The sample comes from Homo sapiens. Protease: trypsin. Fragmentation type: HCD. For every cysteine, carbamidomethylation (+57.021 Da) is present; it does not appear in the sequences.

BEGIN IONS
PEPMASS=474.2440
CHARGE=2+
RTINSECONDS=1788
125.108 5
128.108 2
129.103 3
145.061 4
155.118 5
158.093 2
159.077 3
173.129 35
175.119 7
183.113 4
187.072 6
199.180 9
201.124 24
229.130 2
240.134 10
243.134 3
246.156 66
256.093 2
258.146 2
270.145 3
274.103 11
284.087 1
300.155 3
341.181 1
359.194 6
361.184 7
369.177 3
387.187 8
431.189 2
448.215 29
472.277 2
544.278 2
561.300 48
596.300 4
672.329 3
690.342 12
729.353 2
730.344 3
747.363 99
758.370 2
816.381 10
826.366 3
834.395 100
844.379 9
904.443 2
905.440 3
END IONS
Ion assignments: 145.061 is int(SG) | 158.093 is y1-NH3 | 159.077 is int(GQ[Deamidated]-CO) | 173.129 is a2 | 175.119 is y1 | 183.113 is b2-H2O | 187.072 is int(GQ[Deamidated]) | 201.124 is b2 | 229.130 is y2-NH3 | 240.134 is b3-H2O | 243.134 is int(Q[Deamidated]L) | 246.156 is y2 | 256.093 is int(SGQ[Deamidated]-H2O) | 258.146 is b3 | 274.103 is int(SGQ[Deamidated]) | 300.155 is int(GQ[Deamidated]L) | 359.194 is a4 | 361.184 is y3 | 369.177 is b4-H2O | 387.187 is b4 | 431.189 is y4-NH3 | 448.215 is y4 | 544.278 is y5-NH3 | 561.300 is y5 | 672.329 is y6-H2O | 690.342 is y6 | 729.353 is y7-H2O | 730.344 is y7-NH3 | 747.363 is y7 | 816.381 is y8-H2O | 834.395 is y8
Ranked matches:
#1 LSGQ[Deamidated]LSDAR | 99%
Elemental formula: C38H66N12O16; Source protein: CUE domain-containing protein 2 (CUEDC2, Q9H467); Residues: 83-91; Protein's organism: Homo sapiens; Precursor neutral mass: 946.473 Da; Order not fixed by the main ion series: none